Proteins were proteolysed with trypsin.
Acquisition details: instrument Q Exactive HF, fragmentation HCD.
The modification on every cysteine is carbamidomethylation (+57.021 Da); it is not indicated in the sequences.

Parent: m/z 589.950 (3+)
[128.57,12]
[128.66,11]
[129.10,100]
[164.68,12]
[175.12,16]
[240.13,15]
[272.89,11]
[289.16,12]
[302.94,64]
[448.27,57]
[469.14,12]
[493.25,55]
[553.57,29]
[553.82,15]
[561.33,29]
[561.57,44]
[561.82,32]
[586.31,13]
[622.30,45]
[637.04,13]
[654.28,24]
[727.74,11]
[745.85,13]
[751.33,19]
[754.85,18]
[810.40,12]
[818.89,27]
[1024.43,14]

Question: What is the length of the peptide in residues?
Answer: 15 residues long.

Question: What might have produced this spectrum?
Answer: MKEKLNGDTEEGFNR [0.99]

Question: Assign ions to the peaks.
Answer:
y4: 493.25
y5: 622.30
y14++: 818.89
y6: 751.33
y13++: 754.85
y1: 175.12
y9: 1024.43
y13-H2O++: 745.85
y14-NH3++: 810.40
y2: 289.16

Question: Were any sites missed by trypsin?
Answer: 2, namely after K2 and K4.

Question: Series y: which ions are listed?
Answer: y1, y2, y4, y5, y6, y9, y13 and y14.